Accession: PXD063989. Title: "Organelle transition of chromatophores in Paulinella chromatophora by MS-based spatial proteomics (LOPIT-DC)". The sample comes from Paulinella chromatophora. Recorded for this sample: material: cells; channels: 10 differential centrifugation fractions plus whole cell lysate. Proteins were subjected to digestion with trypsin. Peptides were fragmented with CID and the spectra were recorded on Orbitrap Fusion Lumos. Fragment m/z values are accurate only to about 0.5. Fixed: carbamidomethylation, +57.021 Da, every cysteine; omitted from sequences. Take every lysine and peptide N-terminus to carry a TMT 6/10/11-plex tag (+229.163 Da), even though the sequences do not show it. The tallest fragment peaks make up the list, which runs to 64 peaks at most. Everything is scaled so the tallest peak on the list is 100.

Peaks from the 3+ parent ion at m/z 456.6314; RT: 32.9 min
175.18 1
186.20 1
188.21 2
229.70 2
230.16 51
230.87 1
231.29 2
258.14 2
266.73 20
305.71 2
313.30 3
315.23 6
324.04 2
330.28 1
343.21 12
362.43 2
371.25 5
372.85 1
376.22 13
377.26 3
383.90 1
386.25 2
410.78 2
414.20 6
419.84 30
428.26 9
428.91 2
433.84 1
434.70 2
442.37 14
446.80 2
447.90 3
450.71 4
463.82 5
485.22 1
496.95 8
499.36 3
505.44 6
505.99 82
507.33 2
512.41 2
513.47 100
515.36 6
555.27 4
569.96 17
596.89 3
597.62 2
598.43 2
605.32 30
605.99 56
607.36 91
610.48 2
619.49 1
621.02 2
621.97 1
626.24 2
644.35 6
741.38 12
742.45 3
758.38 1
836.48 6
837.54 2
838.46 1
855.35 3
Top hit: IVAPPERK (confidence 99%)
Molecular formula: C57[13C]8H112N14[15N]2O15 | Mass error: +1.6 ppm | Matched intensity: 35% | Observed mass: 1366.872 Da | Stretches of unproven order: P5-E6
What each peak is:
175.18 1 ?
186.20 1 ?
188.21 2 ?
229.70 2 ?
230.16 51 ?
230.87 1 ?
231.29 2 ?
258.14 2 ?
266.73 20 y2(2+)
305.71 2 b4(2+)
313.30 3 ?
315.23 6 a1
324.04 2 ?
330.28 1 ?
343.21 12 b1
362.43 2 ?
371.25 5 ?
372.85 1 ?
376.22 13 y1
377.26 3 y1 13C
383.90 1 ?
386.25 2 ?
410.78 2 ?
414.20 6 ?
419.84 30 ?
428.26 9 y5(2+)
428.91 2 ?
433.84 1 ?
434.70 2 ?
442.37 14 b2
446.80 2 ?
447.90 3 ?
450.71 4 ?
463.82 5 y6(2+)
485.22 1 ?
496.95 8 b7(2+)
499.36 3 ?
505.44 6 ?
505.99 82 ?
507.33 2 ?
512.41 2 ?
513.47 100 y7(2+)
515.36 6 y2-17
555.27 4 ?
569.96 17 ?
596.89 3 ?
597.62 2 ?
598.43 2 ?
605.32 30 ?
605.99 56 ?
607.36 91 ?
610.48 2 b4
619.49 1 ?
621.02 2 ?
621.97 1 ?
626.24 2 ?
644.35 6 y3-17
741.38 12 y4-17
742.45 3 y4-17 13C
758.38 1 ?
836.48 6 b6
837.54 2 b6 13C
838.46 1 ?
855.35 3 y5